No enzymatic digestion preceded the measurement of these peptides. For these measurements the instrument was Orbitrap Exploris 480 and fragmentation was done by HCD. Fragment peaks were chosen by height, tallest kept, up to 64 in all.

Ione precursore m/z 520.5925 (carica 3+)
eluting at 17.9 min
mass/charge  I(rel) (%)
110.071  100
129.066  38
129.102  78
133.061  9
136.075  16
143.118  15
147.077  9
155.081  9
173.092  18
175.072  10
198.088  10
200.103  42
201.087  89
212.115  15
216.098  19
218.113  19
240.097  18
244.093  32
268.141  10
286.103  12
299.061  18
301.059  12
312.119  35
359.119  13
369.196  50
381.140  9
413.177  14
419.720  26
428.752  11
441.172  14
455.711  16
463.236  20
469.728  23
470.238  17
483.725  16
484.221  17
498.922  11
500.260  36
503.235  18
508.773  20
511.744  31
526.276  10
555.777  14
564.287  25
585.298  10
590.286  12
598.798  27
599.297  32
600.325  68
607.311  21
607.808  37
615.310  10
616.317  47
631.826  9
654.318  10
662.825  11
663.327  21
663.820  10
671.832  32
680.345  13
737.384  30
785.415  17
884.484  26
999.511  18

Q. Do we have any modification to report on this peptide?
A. None to report.

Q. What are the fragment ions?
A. 218.113 is y2 +QA | 129.066 is b2 +AG | 244.093 is b3 +D | 359.119 is b4 +D | 615.310 is b6 +KK | 785.415 is b8 +GI | 884.484 is b9 +V | 999.511 is b10 +D | 500.260 is b10^2 | 564.287 is b11^2 +Q | 607.808 is b12^2 +S | 671.832 is b13^2 +Q | 200.103 is y2-H2O | 201.087 is y2-NH3 | 654.318 is b7-H2O | 555.777 is b11-NH3^2 | 598.798 is b12-H2O^2 | 599.297 is b12-NH3^2 | 662.825 is b13-H2O^2 | 663.327 is b13-NH3^2 | 216.098 is a3

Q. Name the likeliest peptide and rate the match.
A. {"AGDDKKGIVDQSQQA": 0.99}

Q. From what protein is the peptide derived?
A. 14-3-3 protein zeta/delta (YWHAZ, P63104, Homo sapiens), residues 134 to 148.